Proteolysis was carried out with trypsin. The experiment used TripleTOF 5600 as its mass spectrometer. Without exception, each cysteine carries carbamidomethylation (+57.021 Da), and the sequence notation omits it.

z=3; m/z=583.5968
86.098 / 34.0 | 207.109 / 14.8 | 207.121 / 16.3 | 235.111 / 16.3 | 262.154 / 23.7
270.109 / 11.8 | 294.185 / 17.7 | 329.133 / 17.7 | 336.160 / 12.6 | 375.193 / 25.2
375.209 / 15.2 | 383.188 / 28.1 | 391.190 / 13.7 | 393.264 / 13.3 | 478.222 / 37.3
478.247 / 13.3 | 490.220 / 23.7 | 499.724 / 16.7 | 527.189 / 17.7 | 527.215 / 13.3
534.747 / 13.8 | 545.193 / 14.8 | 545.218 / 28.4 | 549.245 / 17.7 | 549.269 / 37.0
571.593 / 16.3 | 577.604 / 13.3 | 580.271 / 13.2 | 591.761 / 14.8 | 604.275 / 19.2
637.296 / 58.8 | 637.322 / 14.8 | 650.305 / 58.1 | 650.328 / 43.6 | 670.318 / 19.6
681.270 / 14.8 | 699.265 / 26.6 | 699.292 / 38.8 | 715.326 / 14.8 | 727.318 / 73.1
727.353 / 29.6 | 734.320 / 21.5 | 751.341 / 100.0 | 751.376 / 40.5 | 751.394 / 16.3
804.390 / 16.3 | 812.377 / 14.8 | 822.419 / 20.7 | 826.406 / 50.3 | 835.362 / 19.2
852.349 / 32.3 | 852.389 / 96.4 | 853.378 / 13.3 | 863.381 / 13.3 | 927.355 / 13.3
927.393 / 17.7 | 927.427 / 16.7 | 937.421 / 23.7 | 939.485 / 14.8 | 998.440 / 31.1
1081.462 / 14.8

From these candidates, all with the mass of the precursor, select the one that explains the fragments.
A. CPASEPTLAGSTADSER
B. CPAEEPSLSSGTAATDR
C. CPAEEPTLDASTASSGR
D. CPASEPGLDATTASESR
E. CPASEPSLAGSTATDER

Chosen: D (CPASEPGLDATTASESR). The matched b and y ions number 4 for A, 2 for B, 1 for C, 11 for D and 2 for E.

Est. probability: 0.99
Assignments:
650.31 → y6
478.22 → y4
549.27 → y5
86.10 → immonium L/I
998.44 → b10
699.27 → b7
262.15 → y2
937.42 → y9
734.32 → y7-NH3
329.13 → b3
527.19 → b5-H2O
927.39 → b9
804.39 → y8-H2O
545.19 → b5
681.27 → b7-H2O
1081.46 → b11-H2O
391.19 → y3
577.60 → parent-H2O^3